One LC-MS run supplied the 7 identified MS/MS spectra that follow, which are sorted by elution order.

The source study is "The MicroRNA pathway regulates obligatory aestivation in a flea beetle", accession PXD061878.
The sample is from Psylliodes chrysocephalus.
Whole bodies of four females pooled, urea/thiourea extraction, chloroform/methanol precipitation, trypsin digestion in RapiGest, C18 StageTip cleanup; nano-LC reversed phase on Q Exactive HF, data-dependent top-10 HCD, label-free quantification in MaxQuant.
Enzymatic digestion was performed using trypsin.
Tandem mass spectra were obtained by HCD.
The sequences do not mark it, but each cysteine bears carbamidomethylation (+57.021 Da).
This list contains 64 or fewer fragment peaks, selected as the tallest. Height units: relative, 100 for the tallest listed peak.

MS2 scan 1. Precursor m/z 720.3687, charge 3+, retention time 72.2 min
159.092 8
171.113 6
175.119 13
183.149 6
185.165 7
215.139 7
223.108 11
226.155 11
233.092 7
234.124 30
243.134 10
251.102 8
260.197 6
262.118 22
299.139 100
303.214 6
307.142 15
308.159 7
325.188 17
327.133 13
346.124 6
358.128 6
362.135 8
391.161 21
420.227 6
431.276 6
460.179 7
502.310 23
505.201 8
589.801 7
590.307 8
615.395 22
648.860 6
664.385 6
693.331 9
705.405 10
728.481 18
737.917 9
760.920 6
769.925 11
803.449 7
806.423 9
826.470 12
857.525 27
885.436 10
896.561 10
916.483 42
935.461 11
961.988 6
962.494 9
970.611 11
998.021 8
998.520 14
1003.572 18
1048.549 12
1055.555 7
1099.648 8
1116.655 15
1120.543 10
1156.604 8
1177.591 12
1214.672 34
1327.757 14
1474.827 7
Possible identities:
1. YYGGNEFIDEIEILAQKR at M+1 (near certain, 99%)
Mods: none
Elemental formula: C98H148N24O31
Protein match: Serine hydroxymethyltransferase (PSYICH_LOCUS1901, A0A9P0CFD9)
Peak labels:
159.092 8 n/a
171.113 6 n/a
175.119 13 y1
183.149 6 n/a
185.165 7 n/a
215.139 7 int EI-CO
223.108 11 n/a
226.155 11 n/a
233.092 7 n/a
234.124 30 n/a
243.134 10 int EI
251.102 8 n/a
260.197 6 n/a
262.118 22 n/a
299.139 100 a2
303.214 6 y2
307.142 15 n/a
308.159 7 n/a
325.188 17 n/a
327.133 13 b2
346.124 6 n/a
358.128 6 n/a
362.135 8 n/a
391.161 21 int NEF
420.227 6 n/a
431.276 6 y3
460.179 7 n/a
502.310 23 y4
505.201 8 n/a
589.801 7 n/a
590.307 8 n/a
615.395 22 y5
648.860 6 n/a
664.385 6 y11++
693.331 9 n/a
705.405 10 n/a
728.481 18 y6
737.917 9 y12++
760.920 6 n/a
769.925 11 n/a
803.449 7 n/a
806.423 9 n/a
826.470 12 n/a
857.525 27 y7
885.436 10 n/a
896.561 10 n/a
916.483 42 y16++
935.461 11 n/a
961.988 6 n/a
962.494 9 n/a
970.611 11 y8
998.021 8 y17++
998.520 14 y17++ iso1
1003.572 18 n/a
1048.549 12 n/a
1055.555 7 n/a
1099.648 8 y9
1116.655 15 n/a
1120.543 10 n/a
1156.604 8 n/a
1177.591 12 n/a
1214.672 34 y10
1327.757 14 y11
1474.827 7 y12

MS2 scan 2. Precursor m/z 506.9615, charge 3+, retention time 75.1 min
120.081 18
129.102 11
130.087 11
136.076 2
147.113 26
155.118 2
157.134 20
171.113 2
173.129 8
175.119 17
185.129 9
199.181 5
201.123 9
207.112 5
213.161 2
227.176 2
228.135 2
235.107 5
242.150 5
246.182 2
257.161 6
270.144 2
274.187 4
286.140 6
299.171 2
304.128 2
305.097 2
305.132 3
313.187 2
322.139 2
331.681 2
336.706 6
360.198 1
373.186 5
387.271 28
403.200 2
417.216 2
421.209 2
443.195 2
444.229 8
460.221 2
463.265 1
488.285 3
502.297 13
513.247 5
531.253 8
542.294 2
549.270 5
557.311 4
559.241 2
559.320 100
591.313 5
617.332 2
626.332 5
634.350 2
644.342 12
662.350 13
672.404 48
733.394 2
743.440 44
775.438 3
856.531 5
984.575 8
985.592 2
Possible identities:
1. LSSFVGAIAIGDLVR at M+1 (near certain, 99%)
Mods: none
Elemental formula: C69H116N18O20
Protein match: T-complex protein 1 subunit beta (PSYICH_LOCUS1455, A0A9P0G3Q7)
Peak labels:
120.081 18 imm F
129.102 11 n/a
130.087 11 n/a
136.076 2 n/a
147.113 26 n/a
155.118 2 n/a
157.134 20 int AI-CO
171.113 2 int IG
173.129 8 a2
175.119 17 y1
185.129 9 int AI
199.181 5 n/a
201.123 9 b2
207.112 5 int SF-CO
213.161 2 int LV
227.176 2 n/a
228.135 2 int VGA
235.107 5 int SF
242.150 5 int GAI
246.182 2 n/a
257.161 6 y2-NH3
270.144 2 b3-H2O
274.187 4 y2
286.140 6 int IGD
299.171 2 n/a
304.128 2 int SSF-H2O
305.097 2 n/a
305.132 3 n/a
313.187 2 int GAIA
322.139 2 int SSF
331.681 2 n/a
336.706 6 y6++
360.198 1 n/a
373.186 5 n/a
387.271 28 y3
403.200 2 n/a
417.216 2 b4-H2O
421.209 2 int SSFV
443.195 2 n/a
444.229 8 n/a
460.221 2 n/a
463.265 1 n/a
488.285 3 n/a
502.297 13 y4
513.247 5 n/a
531.253 8 n/a
542.294 2 y5-NH3
549.270 5 n/a
557.311 4 n/a
559.241 2 n/a
559.320 100 y5
591.313 5 b6
617.332 2 n/a
626.332 5 n/a
634.350 2 n/a
644.342 12 b7-H2O
662.350 13 b7
672.404 48 y6
733.394 2 n/a
743.440 44 y7
775.438 3 b8
856.531 5 y8
984.575 8 y10
985.592 2 n/a

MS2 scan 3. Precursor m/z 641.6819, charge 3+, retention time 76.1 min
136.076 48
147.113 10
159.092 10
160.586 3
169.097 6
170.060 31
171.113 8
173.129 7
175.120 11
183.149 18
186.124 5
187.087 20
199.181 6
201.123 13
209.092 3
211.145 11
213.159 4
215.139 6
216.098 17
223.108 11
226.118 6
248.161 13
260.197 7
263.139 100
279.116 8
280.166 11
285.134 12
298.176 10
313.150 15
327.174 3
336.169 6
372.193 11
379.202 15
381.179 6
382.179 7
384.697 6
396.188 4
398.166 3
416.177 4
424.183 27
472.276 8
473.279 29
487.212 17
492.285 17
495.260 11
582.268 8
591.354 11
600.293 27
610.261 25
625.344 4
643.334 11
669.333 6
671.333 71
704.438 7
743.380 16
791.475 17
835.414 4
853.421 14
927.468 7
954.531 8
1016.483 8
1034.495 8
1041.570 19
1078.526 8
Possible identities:
1. HFMALAPLSYSLVIMTK at M+1 (near certain, 99%)
Mods: none
Elemental formula: C90H144N20O22S2
Protein match: Amidophosphoribosyltransferase (PSYICH_LOCUS7445, A0A9P0G812)
Peak labels:
136.076 48 imm Y
147.113 10 y1
159.092 10 n/a
160.586 3 n/a
169.097 6 n/a
170.060 31 n/a
171.113 8 n/a
173.129 7 n/a
175.120 11 n/a
183.149 18 n/a
186.124 5 n/a
187.087 20 n/a
199.181 6 n/a
201.123 13 n/a
209.092 3 n/a
211.145 11 n/a
213.159 4 n/a
215.139 6 n/a
216.098 17 n/a
223.108 11 n/a
226.118 6 n/a
248.161 13 y2
260.197 7 n/a
263.139 100 n/a
279.116 8 n/a
280.166 11 int PLS-H2O
285.134 12 b2
298.176 10 int PLS
313.150 15 n/a
327.174 3 n/a
336.169 6 b6++
372.193 11 n/a
379.202 15 y3
381.179 6 n/a
382.179 7 n/a
384.697 6 b7++
396.188 4 n/a
398.166 3 b3-H2O
416.177 4 b3
424.183 27 n/a
472.276 8 n/a
473.279 29 n/a
487.212 17 b4
492.285 17 y4
495.260 11 n/a
582.268 8 n/a
591.354 11 y5
600.293 27 b5
610.261 25 n/a
625.344 4 n/a
643.334 11 a6
669.333 6 n/a
671.333 71 b6
704.438 7 y6
743.380 16 n/a
791.475 17 y7
835.414 4 n/a
853.421 14 n/a
927.468 7 n/a
954.531 8 y8
1016.483 8 n/a
1034.495 8 n/a
1041.570 19 y9
1078.526 8 n/a

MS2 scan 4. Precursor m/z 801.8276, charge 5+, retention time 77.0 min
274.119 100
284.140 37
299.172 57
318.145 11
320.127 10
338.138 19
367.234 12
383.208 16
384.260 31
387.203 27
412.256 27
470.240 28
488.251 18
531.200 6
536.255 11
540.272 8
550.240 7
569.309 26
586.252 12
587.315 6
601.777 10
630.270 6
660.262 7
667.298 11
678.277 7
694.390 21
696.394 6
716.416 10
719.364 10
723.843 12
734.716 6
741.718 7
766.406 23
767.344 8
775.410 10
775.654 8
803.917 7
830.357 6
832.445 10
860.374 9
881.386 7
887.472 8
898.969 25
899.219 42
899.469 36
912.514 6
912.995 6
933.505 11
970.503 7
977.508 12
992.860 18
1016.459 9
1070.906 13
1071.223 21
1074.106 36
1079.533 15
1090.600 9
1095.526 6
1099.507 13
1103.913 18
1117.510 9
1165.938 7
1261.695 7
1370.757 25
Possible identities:
1. GGALLPWVSFPGYHMMIPLLTSHKPVQITLQTDEVK at M+1 (very likely, 90%)
Mods: none
Elemental formula: C186H291N45O49S2
Protein match: Band 7 domain-containing protein (PSYICH_LOCUS6710, A0A9P0GDT8)
Peak labels:
274.119 100 n/a
284.140 37 n/a
299.172 57 b4
318.145 11 int PGY
320.127 10 n/a
338.138 19 n/a
367.234 12 n/a
383.208 16 int PWV
384.260 31 a5
387.203 27 n/a
412.256 27 b5
470.240 28 int PWVS
488.251 18 n/a
531.200 6 n/a
536.255 11 n/a
540.272 8 n/a
550.240 7 n/a
569.309 26 n/a
586.252 12 n/a
587.315 6 n/a
601.777 10 n/a
630.270 6 n/a
660.262 7 n/a
667.298 11 n/a
678.277 7 n/a
694.390 21 n/a
696.394 6 n/a
716.416 10 y19+++
719.364 10 y6
723.843 12 n/a
734.716 6 n/a
741.718 7 n/a
766.406 23 n/a
767.344 8 n/a
775.410 10 n/a
775.654 8 n/a
803.917 7 n/a
830.357 6 n/a
832.445 10 y7
860.374 9 n/a
881.386 7 n/a
887.472 8 n/a
898.969 25 n/a
899.219 42 n/a
899.469 36 n/a
912.514 6 y16++
912.995 6 n/a
933.505 11 y8
970.503 7 n/a
977.508 12 n/a
992.860 18 y26+++
1016.459 9 n/a
1070.906 13 y28+++
1071.223 21 n/a
1074.106 36 y19++
1079.533 15 n/a
1090.600 9 n/a
1095.526 6 n/a
1099.507 13 n/a
1103.913 18 y29+++
1117.510 9 n/a
1165.938 7 y30+++
1261.695 7 y22++
1370.757 25 y12

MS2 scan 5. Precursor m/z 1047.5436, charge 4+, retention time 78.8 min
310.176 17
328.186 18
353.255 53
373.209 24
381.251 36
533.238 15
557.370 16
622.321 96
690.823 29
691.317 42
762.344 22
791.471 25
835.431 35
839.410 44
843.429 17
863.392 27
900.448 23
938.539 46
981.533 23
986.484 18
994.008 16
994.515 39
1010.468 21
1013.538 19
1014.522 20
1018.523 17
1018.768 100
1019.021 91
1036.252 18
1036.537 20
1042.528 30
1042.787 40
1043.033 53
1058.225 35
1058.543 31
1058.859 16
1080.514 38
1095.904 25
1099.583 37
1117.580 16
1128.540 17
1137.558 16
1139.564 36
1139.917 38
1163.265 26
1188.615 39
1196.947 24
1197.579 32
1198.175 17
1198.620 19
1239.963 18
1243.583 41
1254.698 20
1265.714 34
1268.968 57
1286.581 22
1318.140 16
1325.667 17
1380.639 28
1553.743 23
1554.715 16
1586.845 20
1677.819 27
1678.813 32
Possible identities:
1. LPGISETAMIFAGVDVTREPIPVLPTVHYNMGGVPTNYK at M+3 (very likely, 90%)
Mods: none
Elemental formula: C190H299N47O55S2
Protein match: Succinate dehydrogenase [ubiquinone] flavoprotein subunit, mitochondrial (PSYICH_LOCUS6849, A0A9P0CTY8)
Peak labels:
310.176 17 y2
328.186 18 n/a
353.255 53 a4
373.209 24 n/a
381.251 36 b4
533.238 15 n/a
557.370 16 n/a
622.321 96 y5
690.823 29 y12++
691.317 42 n/a
762.344 22 n/a
791.471 25 n/a
835.431 35 y8
839.410 44 y15++
843.429 17 n/a
863.392 27 n/a
900.448 23 b9
938.539 46 n/a
981.533 23 n/a
986.484 18 n/a
994.008 16 y18++
994.515 39 b19++
1010.468 21 n/a
1013.538 19 b10
1014.522 20 n/a
1018.523 17 y38++++
1018.768 100 y38++++ iso1
1019.021 91 y38++++ iso2
1036.252 18 n/a
1036.537 20 n/a
1042.528 30 p-NH3++++
1042.787 40 p-NH3++++ iso1
1043.033 53 b20++
1058.225 35 n/a
1058.543 31 n/a
1058.859 16 n/a
1080.514 38 y10
1095.904 25 n/a
1099.583 37 b21++
1117.580 16 n/a
1128.540 17 n/a
1137.558 16 n/a
1139.564 36 n/a
1139.917 38 n/a
1163.265 26 n/a
1188.615 39 n/a
1196.947 24 n/a
1197.579 32 n/a
1198.175 17 n/a
1198.620 19 n/a
1239.963 18 n/a
1243.583 41 y11
1254.698 20 n/a
1265.714 34 n/a
1268.968 57 n/a
1286.581 22 n/a
1318.140 16 n/a
1325.667 17 n/a
1380.639 28 y12
1553.743 23 n/a
1554.715 16 n/a
1586.845 20 n/a
1677.819 27 y15
1678.813 32 y15 iso1

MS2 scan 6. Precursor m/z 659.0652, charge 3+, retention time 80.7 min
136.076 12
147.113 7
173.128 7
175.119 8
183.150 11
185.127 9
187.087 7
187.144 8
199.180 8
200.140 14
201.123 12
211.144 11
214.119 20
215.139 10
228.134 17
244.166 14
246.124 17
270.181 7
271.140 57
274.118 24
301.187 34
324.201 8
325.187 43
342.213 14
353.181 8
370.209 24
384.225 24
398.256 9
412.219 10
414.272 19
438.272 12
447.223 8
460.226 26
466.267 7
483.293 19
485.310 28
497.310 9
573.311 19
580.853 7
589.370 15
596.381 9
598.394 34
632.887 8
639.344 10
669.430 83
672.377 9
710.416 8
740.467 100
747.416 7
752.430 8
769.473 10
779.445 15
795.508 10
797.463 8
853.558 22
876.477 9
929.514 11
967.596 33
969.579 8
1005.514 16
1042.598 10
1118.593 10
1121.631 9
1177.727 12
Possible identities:
1. VNGVIINSPLNLAAIALGPK at M+1 (near certain, 99%)
Mods: none
Elemental formula: C90H156N24O25
Protein match: Uncharacterized protein (PSYICH_LOCUS5185, A0A9P0CKU1)
Peak labels:
136.076 12 n/a
147.113 7 y1
173.128 7 n/a
175.119 8 n/a
183.150 11 int PL-CO
185.127 9 int LA
187.087 7 n/a
187.144 8 n/a
199.180 8 n/a
200.140 14 int IN-CO
201.123 12 n/a
211.144 11 int PL
214.119 20 b2
215.139 10 n/a
228.134 17 int IN
244.166 14 y2
246.124 17 n/a
270.181 7 int GVI
271.140 57 b3
274.118 24 n/a
301.187 34 y3
324.201 8 n/a
325.187 43 int PLN
342.213 14 a4
353.181 8 b4-NH3
370.209 24 b4
384.225 24 int NGVI
398.256 9 n/a
412.219 10 int INSP
414.272 19 y4
438.272 12 int PLNL
447.223 8 n/a
460.226 26 n/a
466.267 7 b5-NH3
483.293 19 b5
485.310 28 y5
497.310 9 n/a
573.311 19 n/a
580.853 7 y12-NH3++
589.370 15 y12++
596.381 9 b6
598.394 34 y6
632.887 8 y13++
639.344 10 n/a
669.430 83 y7
672.377 9 n/a
710.416 8 b7
740.467 100 y8
747.416 7 n/a
752.430 8 n/a
769.473 10 n/a
779.445 15 b8-H2O
795.508 10 n/a
797.463 8 n/a
853.558 22 y9
876.477 9 n/a
929.514 11 n/a
967.596 33 y10
969.579 8 n/a
1005.514 16 n/a
1042.598 10 n/a
1118.593 10 n/a
1121.631 9 b11
1177.727 12 y12

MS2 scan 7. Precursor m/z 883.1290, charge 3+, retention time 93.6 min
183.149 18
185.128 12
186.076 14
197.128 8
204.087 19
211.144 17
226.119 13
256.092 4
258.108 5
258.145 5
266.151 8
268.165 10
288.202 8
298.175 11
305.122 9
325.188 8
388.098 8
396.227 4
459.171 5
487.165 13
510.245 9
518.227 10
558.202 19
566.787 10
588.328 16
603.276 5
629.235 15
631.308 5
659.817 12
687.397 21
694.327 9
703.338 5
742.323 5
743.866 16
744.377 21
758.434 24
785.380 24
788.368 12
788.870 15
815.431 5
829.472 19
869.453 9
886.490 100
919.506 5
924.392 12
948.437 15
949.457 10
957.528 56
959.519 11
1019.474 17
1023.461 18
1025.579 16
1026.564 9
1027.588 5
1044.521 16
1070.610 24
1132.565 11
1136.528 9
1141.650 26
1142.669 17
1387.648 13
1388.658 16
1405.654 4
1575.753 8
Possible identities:
1. FGPDTPAVYALEGSVAIAGAAVNWLR at M+2 (near certain, 99%)
Mods: none
Elemental formula: C122H185N31O35
Protein match: Probable glycerol kinase (PSYICH_LOCUS7912, A0A9P0CYW9)
Peak labels:
183.149 18 n/a
185.128 12 int AL
186.076 14 n/a
197.128 8 n/a
204.087 19 n/a
211.144 17 n/a
226.119 13 n/a
256.092 4 n/a
258.108 5 n/a
258.145 5 int SVA
266.151 8 n/a
268.165 10 int PAV
288.202 8 y2
298.175 11 n/a
305.122 9 n/a
325.188 8 n/a
388.098 8 n/a
396.227 4 n/a
459.171 5 n/a
487.165 13 n/a
510.245 9 n/a
518.227 10 b5
558.202 19 n/a
566.787 10 n/a
588.328 16 y4
603.276 5 n/a
629.235 15 n/a
631.308 5 n/a
659.817 12 n/a
687.397 21 y5
694.327 9 n/a
703.338 5 n/a
742.323 5 n/a
743.866 16 n/a
744.377 21 n/a
758.434 24 y6
785.380 24 b8
788.368 12 n/a
788.870 15 n/a
815.431 5 n/a
829.472 19 y7
869.453 9 y8-NH3
886.490 100 y8
919.506 5 n/a
924.392 12 n/a
948.437 15 b9
949.457 10 n/a
957.528 56 y9
959.519 11 n/a
1019.474 17 b10
1023.461 18 n/a
1025.579 16 n/a
1026.564 9 n/a
1027.588 5 n/a
1044.521 16 n/a
1070.610 24 y10
1132.565 11 b11
1136.528 9 n/a
1141.650 26 y11
1142.669 17 n/a
1387.648 13 b14-H2O
1388.658 16 b14-H2O iso1
1405.654 4 b14
1575.753 8 b16